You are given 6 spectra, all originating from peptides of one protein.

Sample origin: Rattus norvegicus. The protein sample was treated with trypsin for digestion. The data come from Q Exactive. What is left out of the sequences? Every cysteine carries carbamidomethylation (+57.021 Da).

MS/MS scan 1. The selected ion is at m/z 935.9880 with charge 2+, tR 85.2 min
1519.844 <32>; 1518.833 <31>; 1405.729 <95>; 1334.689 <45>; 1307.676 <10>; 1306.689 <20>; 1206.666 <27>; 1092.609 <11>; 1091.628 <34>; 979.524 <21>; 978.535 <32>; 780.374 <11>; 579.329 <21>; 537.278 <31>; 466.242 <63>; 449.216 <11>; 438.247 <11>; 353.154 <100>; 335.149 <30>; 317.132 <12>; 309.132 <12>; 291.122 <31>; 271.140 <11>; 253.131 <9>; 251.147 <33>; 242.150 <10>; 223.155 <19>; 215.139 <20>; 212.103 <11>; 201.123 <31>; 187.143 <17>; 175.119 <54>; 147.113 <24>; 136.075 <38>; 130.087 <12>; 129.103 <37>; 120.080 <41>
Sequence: NTHLAQDISQALLYQR (almost certain)
Ion assignments:
- y1, 175.119
- y4, 579.329
- y8, 978.535
- y9, 1091.628
- y10, 1206.666
- y11, 1334.689
- y13, 1518.833
- b3, 353.154
- b4, 466.242
- b5, 537.278
- b7, 780.374
- b13, 1405.729
- b3-H2O, 335.149
- b4-NH3, 449.216
- a4, 438.247
- int(IS), 201.123
- Y immonium, 136.075
- y13 isotope, 1519.844

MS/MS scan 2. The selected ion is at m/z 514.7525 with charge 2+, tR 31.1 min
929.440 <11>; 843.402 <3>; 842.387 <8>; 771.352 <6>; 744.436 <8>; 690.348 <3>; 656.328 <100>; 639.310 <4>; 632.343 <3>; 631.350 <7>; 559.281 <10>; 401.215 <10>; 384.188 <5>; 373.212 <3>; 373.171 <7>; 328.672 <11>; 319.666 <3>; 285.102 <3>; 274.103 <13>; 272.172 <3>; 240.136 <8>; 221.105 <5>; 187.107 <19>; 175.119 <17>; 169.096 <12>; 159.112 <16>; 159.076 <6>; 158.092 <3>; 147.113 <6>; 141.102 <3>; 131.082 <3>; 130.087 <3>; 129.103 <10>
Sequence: VSADPGTPER (almost certain)
Ion assignments:
- y1, 175.119
- y3, 401.215
- y5, 559.281
- y6, 656.328
- y6++, 328.672
- y7, 771.352
- y8, 842.387
- y9, 929.440
- b2, 187.107
- b4, 373.171
- y1-NH3, 158.092
- y3-NH3, 384.188
- y6-NH3, 639.310
- y6-H2O++, 319.666
- b2-H2O, 169.096
- b3-H2O, 240.136
- a2, 159.112
- int(SA-CO), 131.082
- int(SA), 159.076
- int(SAD), 274.103

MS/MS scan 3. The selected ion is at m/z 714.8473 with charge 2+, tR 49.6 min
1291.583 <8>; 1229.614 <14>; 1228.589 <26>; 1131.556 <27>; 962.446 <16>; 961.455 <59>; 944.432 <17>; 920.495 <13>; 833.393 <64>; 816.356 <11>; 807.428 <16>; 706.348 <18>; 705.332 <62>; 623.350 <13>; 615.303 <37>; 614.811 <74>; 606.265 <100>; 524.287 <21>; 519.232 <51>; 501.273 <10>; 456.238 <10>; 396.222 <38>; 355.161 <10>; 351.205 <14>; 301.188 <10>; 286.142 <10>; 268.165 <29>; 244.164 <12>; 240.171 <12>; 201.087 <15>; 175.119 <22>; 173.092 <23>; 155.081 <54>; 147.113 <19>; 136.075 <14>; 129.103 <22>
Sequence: AEPGLQQVSPSCR (almost certain)
Ion assignments:
- y1, 175.119
- y4, 519.232
- y5, 606.265
- y6, 705.332
- y7, 833.393
- y8, 961.455
- y10, 1131.556
- y11++, 614.811
- b2, 201.087
- b4, 355.161
- y7-NH3, 816.356
- y8-NH3, 944.432
- a2, 173.092
- int(PG), 155.081
- int(PGL), 268.165
- int(PGLQ), 396.222
- int(PGLQQV), 623.350

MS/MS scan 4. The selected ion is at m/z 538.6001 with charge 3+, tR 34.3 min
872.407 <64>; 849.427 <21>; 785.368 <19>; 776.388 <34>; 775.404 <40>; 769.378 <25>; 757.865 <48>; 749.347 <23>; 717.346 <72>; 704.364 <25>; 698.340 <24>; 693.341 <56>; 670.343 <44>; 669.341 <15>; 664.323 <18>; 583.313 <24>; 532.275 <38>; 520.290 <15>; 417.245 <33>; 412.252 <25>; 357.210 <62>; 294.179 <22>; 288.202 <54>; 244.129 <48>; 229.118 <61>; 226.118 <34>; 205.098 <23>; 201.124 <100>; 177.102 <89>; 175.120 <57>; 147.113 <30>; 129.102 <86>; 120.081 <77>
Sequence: VESRPEAQGQDEIR (almost certain)
Ion assignments:
- y1, 175.120
- y2, 288.202
- y3, 417.245
- y4, 532.275
- y6, 717.346
- y12++, 693.341
- y13++, 757.865
- b2, 229.118
- b6, 698.340
- b7, 769.378
- y13-NH3++, 749.347
- a2, 201.124

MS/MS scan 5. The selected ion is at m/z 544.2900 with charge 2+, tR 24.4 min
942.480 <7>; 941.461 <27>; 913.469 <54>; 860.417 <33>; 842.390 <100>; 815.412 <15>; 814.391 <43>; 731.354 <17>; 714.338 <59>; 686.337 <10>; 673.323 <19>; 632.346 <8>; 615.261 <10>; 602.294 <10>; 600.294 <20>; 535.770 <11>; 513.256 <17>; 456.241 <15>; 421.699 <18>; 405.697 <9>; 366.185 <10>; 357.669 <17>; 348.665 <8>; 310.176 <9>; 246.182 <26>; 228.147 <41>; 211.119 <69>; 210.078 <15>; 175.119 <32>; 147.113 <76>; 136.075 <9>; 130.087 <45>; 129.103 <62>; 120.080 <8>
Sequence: ARPMGSNQVK (highly likely)
Ion assignments:
- y1, 147.113
- y2, 246.182
- y6, 632.346
- y8, 860.417
- b2, 228.147
- b4, 456.241
- b5, 513.256
- b6, 600.294
- b7, 714.338
- b7++, 357.669
- b8, 842.390
- b8++, 421.699
- b9, 941.461
- y1-H2O, 129.103
- y1-NH3, 130.087
- b2-NH3, 211.119
- b7-H2O++, 348.665
- a7, 686.337
- a9, 913.469
- precursor-NH3++, 535.770
- int(PMGSNQ), 615.261

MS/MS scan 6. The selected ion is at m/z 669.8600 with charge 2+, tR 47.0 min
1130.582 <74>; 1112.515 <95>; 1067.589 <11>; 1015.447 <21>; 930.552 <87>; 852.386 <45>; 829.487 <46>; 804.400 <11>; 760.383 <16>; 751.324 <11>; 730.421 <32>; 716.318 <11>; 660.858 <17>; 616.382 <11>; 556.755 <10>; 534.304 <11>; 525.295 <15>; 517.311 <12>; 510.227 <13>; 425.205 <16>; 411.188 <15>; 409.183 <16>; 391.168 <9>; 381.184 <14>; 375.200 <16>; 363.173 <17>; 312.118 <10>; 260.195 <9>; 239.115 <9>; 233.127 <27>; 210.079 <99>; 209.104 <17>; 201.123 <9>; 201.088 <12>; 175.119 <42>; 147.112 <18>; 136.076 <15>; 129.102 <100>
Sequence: EAAHTVNVQTLR (almost certain)
Ion assignments:
- y1, 175.119
- y4, 517.311
- y5, 616.382
- y6, 730.421
- y7, 829.487
- y8, 930.552
- y9, 1067.589
- y9++, 534.304
- b2, 201.088
- b4, 409.183
- b5, 510.227
- y9-H2O++, 525.295
- b4-H2O, 391.168
- b8-H2O, 804.400
- precursor-H2O++, 660.858

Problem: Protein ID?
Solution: Xin actin-binding repeat containing 1 (Xirp1, A0A8I5YBK9).